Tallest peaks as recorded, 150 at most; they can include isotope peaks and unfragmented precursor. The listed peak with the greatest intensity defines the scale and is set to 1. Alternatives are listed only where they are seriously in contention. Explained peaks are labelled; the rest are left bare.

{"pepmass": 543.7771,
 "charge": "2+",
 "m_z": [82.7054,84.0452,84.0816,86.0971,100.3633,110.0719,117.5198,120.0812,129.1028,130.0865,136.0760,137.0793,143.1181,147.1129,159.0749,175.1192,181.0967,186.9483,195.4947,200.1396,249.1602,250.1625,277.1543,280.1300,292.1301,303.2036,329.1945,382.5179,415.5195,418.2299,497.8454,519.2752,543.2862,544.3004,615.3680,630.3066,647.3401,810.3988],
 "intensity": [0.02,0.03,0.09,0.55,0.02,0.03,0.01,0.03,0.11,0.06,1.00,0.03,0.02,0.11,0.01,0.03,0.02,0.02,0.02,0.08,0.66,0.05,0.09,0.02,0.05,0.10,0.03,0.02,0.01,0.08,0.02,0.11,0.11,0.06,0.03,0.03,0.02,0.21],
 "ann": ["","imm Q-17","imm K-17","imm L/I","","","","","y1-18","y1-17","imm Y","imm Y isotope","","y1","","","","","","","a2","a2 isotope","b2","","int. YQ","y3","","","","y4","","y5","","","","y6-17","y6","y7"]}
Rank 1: YIYQTN(deam)GVK
Assignment confidence: near certain, 99%
Molecular formula: C50H75N11O16
Precursor error: +0.3 ppm
Intensity explained: 85%
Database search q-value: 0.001
Taxon: Sordaria macrospora

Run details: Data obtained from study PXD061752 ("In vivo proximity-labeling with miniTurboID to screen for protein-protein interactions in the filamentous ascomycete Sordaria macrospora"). Species of origin: Sordaria macrospora. The protease used was trypsin. Acquisition was done on Q Exactive HF. Multiply charged fragments may be listed at their singly charged m/z, since the data were charge-deconvoluted.